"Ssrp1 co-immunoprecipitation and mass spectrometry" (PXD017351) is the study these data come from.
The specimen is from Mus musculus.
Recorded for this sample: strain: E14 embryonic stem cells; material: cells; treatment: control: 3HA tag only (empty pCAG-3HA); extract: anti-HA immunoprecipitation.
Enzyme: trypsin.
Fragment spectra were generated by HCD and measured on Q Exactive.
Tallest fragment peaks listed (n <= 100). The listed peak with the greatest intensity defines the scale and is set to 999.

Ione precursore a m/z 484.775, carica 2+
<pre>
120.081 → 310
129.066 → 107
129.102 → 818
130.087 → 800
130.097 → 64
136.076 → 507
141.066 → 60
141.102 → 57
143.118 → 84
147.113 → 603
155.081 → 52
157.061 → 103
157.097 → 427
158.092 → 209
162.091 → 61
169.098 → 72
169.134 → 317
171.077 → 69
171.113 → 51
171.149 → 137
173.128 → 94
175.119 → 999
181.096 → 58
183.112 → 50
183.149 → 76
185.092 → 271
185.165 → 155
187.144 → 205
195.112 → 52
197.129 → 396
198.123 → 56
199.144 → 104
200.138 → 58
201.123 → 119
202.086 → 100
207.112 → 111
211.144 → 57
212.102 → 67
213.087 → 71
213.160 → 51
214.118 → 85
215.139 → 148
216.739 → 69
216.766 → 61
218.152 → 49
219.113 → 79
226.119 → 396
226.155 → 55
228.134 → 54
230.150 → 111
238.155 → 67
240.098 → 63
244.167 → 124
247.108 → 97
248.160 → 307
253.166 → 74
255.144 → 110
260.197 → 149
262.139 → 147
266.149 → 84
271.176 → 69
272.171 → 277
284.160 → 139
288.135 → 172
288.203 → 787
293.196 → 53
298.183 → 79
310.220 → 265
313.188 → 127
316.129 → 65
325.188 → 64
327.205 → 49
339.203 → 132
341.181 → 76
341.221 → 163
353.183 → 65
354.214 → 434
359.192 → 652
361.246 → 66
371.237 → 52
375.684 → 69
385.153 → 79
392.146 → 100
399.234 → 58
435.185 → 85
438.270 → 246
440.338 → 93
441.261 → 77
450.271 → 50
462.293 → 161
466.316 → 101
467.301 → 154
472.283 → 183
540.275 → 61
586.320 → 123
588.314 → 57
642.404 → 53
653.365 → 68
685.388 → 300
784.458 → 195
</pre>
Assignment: SPVVNLPDK (very high, 99%)
Chemical formula: C43H73N11O14 | Calculated mass: 967.5338 Da | From protein: Aprataxin and PNK-like factor (Aplf, Q9D842) | Species: Mus musculus | Neutral mass: 967.535 Da
Explained peaks:
- y1-H2O, 129.10
- y1-NH3, 130.09
- y1, 147.11
- a2, 157.10
- b2, 185.09
- y2, 262.14
- b3-H2O, 266.15
- b3, 284.16
- internal VVN, 313.19
- internal NLP, 325.19
- internal VNL, 327.21
- y3-H2O, 341.18
- y3, 359.19
- y8++, 441.26
- y5, 586.32
- y6, 685.39
- y7, 784.46